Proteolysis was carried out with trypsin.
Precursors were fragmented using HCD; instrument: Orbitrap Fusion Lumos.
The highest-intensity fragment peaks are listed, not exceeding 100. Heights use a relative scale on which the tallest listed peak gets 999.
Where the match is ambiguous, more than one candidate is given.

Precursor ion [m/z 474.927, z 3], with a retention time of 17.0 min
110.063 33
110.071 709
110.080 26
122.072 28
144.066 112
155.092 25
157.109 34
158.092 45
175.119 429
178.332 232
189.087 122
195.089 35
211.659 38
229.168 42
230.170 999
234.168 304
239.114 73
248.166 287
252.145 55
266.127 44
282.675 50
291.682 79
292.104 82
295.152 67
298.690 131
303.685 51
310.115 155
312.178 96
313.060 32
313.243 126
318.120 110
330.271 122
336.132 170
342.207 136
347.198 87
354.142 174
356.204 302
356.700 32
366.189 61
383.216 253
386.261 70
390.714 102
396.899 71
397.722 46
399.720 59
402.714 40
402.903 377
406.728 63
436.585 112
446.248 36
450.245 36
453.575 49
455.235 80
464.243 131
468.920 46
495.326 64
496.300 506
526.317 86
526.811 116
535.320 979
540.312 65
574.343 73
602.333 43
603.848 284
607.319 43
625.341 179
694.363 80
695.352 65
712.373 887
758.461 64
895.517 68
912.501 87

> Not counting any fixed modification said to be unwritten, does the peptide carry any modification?
Yes. Modification entry: a TMT 6/10/11-plex tag on K4.

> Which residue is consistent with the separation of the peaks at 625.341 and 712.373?
Observed difference: 87.032. Matching residue: serine (S). Residue mass: 87.032.

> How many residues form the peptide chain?
10 residues in total.

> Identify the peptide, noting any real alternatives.
DTHK(tmt)SEIAHR (0.99)

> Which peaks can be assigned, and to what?
110.071: immonium H | 157.109: y1-H2O | 158.092: y1-NH3 | 175.119: y1 | 189.087: a2 | 230.170: intact tag | 239.114: int TH | 295.152: y2-NH3 | 312.178: y2 | 336.132: b3-H2O | 347.198: b4-H2O++ | 354.142: b3 | 356.204: b4++ | 366.189: y3-NH3 | 383.216: y3 | 390.714: b5-H2O++ | 399.720: b5++ | 402.903: y8+++ | 436.585: y9+++ | 455.235: b6-H2O++ | 464.243: b6++ | 468.920: p-H2O+++ | 495.326: int HK(tmt) | 496.300: y4 | 526.317: y7-H2O++ | 526.811: y7-NH3++ | 535.320: y7++ | 574.343: int K(tmt)SE | 603.848: y8++ | 625.341: y5 | 695.352: y6-NH3 | 712.373: y6